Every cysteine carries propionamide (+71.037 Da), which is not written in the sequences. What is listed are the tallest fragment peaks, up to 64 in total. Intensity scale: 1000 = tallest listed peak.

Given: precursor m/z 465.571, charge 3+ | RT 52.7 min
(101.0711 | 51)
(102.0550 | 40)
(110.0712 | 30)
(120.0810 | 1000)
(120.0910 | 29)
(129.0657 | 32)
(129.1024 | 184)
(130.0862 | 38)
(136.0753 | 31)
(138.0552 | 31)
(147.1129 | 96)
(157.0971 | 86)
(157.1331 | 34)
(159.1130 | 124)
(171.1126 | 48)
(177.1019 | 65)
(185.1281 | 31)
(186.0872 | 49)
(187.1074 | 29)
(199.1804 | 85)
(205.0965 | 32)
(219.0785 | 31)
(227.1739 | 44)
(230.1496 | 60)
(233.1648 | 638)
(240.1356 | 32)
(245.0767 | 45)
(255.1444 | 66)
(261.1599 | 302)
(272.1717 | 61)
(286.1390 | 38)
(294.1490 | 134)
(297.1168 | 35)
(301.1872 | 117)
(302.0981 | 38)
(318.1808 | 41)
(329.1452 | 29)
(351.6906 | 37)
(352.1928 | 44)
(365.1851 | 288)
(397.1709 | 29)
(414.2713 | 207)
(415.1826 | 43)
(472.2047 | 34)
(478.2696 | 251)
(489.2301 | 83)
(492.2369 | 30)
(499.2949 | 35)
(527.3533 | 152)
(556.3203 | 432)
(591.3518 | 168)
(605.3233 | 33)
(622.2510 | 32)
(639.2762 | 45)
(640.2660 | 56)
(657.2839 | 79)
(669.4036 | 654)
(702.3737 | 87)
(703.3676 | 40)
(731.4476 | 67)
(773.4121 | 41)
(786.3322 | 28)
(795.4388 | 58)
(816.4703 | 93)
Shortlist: {"IGDEGQGFLIAM[Oxidation]K": "99%"}
Mods: oxidation on M12; Intensity explained: 47%; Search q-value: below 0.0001; Source protein: Isobutyryl-CoA dehydrogenase, mitochondrial (ACAD8, Q0NXR6); Organism: Bos taurus; Neutral mass: 1393.691 Da; Residues whose order the peaks leave open: I1-G2
Peak annotations: Imm-F (120.0810) | y3 (365.1851) | y4 (478.2696) | y4-CH4SO (414.2713) | y1-H2O (129.1024) | y5 (591.3518) | y5-CH4SO (527.3533) | y2 (294.1490) | y3-CH4SO (301.1872) | y1 (147.1129) | b7 (657.2839) | y7-CH4SO (731.4476) | y2-CH4SO (230.1496) | y7 (795.4388) | Imm-Q (101.0711) | b2 (171.1126) | b7-H2O (639.2762) | b4 (415.1826) | int. GFL (318.1808) | Imm-E (102.0550) | int. GDE (302.0981) | b3 (286.1390) | y1-NH3 (130.0862) | b5 (472.2047) | b4-H2O (397.1709)

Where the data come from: The sample material stems from Bos taurus. enzyme=trypsin. Instrument | Q Exactive HF.